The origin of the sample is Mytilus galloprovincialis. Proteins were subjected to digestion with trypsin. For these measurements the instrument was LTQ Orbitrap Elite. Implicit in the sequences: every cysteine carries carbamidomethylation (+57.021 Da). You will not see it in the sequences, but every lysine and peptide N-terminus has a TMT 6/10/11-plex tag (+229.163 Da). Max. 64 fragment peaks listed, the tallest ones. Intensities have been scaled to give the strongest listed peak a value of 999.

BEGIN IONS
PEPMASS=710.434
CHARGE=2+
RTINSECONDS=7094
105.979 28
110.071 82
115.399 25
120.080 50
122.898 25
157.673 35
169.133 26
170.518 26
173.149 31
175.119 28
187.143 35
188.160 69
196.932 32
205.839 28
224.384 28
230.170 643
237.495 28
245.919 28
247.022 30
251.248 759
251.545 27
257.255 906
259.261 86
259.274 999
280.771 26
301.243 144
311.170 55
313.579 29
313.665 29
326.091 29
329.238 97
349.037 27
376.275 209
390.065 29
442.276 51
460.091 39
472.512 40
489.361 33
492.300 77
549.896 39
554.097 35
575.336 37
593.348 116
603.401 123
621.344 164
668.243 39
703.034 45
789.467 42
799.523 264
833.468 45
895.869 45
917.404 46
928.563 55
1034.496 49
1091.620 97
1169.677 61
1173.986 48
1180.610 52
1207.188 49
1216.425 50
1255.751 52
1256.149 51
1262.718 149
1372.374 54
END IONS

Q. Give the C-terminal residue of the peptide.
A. Lysine, K.

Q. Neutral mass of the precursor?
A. Multiplying (m/z − 1.00728) by 2 gives a neutral mass of 1418.853 Da.

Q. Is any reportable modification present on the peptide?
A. Modifications to report: none.

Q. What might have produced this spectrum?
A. VYEPVNLK (prob. 0.99)

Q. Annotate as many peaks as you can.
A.
mz,ion
230.170,intact tag
301.243,a(1)
311.170,PVN internal
329.238,b(1)
376.275,y(1)
489.361,y(2)
492.300,b(2)
593.348,a(3)
603.401,y(3)
621.344,b(3)
799.523,y(5)
928.563,y(6)
1091.620,y(7)

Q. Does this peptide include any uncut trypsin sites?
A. Missed cleavages: none.

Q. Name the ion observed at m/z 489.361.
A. The ion y(2) accounts for m/z 489.361: the last 2 residues (LK), charge 1+.

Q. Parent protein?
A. Neutral cholesterol ester hydrolase 1 (MGAL_10B029108, A0A8B6DVU5), residues 138 to 145.

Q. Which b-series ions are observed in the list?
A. b1, b2 and b3.